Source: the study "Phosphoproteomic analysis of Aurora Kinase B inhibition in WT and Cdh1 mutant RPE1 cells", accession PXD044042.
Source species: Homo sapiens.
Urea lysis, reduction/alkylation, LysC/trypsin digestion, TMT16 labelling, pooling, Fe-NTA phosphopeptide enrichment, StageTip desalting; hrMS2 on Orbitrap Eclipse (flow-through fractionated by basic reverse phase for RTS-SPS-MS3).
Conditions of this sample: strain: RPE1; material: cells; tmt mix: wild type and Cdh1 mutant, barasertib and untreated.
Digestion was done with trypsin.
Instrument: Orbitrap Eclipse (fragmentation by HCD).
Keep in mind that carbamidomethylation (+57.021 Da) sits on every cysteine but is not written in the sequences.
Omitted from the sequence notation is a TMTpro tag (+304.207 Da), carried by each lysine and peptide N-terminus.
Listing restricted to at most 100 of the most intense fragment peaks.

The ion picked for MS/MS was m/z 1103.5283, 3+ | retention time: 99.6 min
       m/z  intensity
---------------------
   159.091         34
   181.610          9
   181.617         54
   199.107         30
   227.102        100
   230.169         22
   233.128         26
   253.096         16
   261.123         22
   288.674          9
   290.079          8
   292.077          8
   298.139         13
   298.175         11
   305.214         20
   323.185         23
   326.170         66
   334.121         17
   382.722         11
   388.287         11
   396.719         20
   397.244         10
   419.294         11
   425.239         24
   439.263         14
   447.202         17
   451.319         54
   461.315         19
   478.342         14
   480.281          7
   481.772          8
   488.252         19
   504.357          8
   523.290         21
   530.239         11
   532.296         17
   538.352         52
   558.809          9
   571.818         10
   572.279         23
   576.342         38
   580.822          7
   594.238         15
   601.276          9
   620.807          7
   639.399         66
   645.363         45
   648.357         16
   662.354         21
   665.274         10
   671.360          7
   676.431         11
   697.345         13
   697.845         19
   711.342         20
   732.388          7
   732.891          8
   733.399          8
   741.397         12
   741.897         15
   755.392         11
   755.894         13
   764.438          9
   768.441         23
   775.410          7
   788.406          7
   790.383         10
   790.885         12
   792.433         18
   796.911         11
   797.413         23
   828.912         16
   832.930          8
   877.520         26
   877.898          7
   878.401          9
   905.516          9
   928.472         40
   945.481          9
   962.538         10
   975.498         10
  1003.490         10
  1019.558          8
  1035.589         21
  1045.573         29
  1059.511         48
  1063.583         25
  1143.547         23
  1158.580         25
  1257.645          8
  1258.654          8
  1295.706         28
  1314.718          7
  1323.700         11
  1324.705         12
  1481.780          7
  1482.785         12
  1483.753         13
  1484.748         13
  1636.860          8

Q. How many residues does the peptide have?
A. Its length is 22 residues.

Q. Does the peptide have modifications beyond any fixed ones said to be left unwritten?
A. Yep: phosphorylation on S3 and oxidation on M11.

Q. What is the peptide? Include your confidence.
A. RDS(+79.97)FIGTPYWM(+15.99)APEVVMCETSK (99%)

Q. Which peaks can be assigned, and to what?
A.
imm(W)	159.091
internal TP	199.107
internal PE	227.102
internal PY-CO	233.128
internal PY	261.123
b2^2	288.674
internal CE	290.079
internal MC	292.077
internal APE	298.139
intact tag	305.214
b3-H3PO4^2	323.185
internal PEV	326.170
internal WM(+15.99)	334.121
b4-H3PO4^2	396.719
internal PEVV	425.239
internal PYW	447.202
y1	451.319
b1	461.315
b6-H3PO4^2	481.772
b7-H3PO4^2	532.296
y2	538.352
b7-H2O^2	572.279
b2	576.342
b8-H3PO4^2	580.822
internal PYWM(+15.99)	594.238
b8-H2O^2	620.807
y3	639.399
b3-H3PO4	645.363
b9-H3PO4^2	662.354
internal PYWM(+15.99)A	665.274
b9^2	711.342
b10-H3PO4^2	755.392
b10-H3PO4^2 isotope	755.894
y4	768.441
b4-H3PO4	792.433
b11-H3PO4^2	828.912
b11^2	877.898
b11^2 isotope	878.401
b5-H3PO4	905.516
y5	928.472
b6-H3PO4	962.538
a5	975.498
b5	1003.490
y6	1059.511
b7-H3PO4	1063.583
b7-H2O	1143.547
y7	1158.580
y8	1257.645
y8 isotope	1258.654
b9-H3PO4	1323.700
b9-H3PO4 isotope	1324.705
y10	1483.753
y10 isotope	1484.748

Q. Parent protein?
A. STE20-like serine/threonine-protein kinase (SLK, Q9H2G2), residues 187 to 208.

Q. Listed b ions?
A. b1, b2, b5, b9 and b11.